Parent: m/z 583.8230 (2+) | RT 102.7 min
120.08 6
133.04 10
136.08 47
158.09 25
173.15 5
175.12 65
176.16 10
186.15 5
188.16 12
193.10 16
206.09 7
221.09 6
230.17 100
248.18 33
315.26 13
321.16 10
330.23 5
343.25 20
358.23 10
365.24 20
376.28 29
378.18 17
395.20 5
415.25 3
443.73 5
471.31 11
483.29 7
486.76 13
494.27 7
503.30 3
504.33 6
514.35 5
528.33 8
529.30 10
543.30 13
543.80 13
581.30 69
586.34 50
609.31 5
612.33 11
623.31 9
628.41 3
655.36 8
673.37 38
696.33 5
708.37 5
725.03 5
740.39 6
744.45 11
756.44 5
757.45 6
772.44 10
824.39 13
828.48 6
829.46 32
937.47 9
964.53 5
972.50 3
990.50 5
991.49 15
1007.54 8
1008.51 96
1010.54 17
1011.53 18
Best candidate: [TMT6plex]-LQDSVGYR, probability 0.99
Mods: a TMT 6/10/11-plex tag on the N-terminus | Calculated monoisotopic mass: 1165.6294 Da | Matched intensity: 55% | Backbone bonds with an ion: 7 of 7 | Species: Homo sapiens | Observed mass: 1165.631 Da | Order taken from the database: none
Explained peaks:
136.08 → Imm-Y
158.09 → y1-NH3+
175.12 → y1+
193.10 → GY-CO internal
221.09 → GY internal
230.17 → intact tag
315.26 → a1+
321.16 → y2-NH3+
343.25 → b1+
378.18 → y3-NH3+
395.20 → y3+
471.31 → b2+
494.27 → y4+
581.30 → y5+
586.34 → b3+
655.36 → b4-H2O+
673.37 → b4+
696.33 → y6+
744.45 → a5+
772.44 → b5+
824.39 → y7+
829.46 → b6+

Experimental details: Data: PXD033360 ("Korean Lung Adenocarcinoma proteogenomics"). Biological source: Homo sapiens. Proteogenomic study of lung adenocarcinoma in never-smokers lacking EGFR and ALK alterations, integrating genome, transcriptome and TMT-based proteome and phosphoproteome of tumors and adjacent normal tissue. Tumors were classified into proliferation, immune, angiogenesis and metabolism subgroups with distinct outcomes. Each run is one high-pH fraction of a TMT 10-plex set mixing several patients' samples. The sample: material: lung tissue; clinical group: never-smoker lung adenocarcinoma without EGFR or ALK alteration; extract: tryptic peptides, high-pH reversed-phase fraction, global proteome; fraction: 10. The protease used was trypsin. MS2 spectra: HCD, acquired on Q Exactive.